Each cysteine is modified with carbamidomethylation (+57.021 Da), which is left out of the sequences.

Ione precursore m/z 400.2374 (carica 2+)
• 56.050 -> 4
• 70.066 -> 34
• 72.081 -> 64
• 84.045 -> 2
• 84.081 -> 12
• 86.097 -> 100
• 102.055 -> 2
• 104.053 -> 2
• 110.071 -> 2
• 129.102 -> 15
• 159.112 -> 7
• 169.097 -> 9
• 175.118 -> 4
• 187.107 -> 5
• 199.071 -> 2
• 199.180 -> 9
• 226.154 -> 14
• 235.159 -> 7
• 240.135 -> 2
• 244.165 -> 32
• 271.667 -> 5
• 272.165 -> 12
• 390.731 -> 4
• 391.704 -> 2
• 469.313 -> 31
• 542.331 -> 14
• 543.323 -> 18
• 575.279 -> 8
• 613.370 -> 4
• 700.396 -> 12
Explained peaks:
m/z 70.07: imm. P
m/z 72.08: imm. V
m/z 86.10: imm. L/I
m/z 159.11: a2
m/z 169.10: b2-H2O
m/z 175.12: y1
m/z 187.11: b2
m/z 613.37: y5
m/z 700.40: y6
Peptide call: VSIDLPR, 25%; alternatively VSAPVAQK, 20%; alternatively VSVPLER, 20%; alternatively VSEPVLR, 15%
Observed mass: 798.460 Da

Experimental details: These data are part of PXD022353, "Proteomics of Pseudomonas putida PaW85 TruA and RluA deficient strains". Sample from Pseudomonas putida KT2440. Digestion enzyme: trypsin. The mass spectrometer used for acquisition was LTQ Orbitrap XL.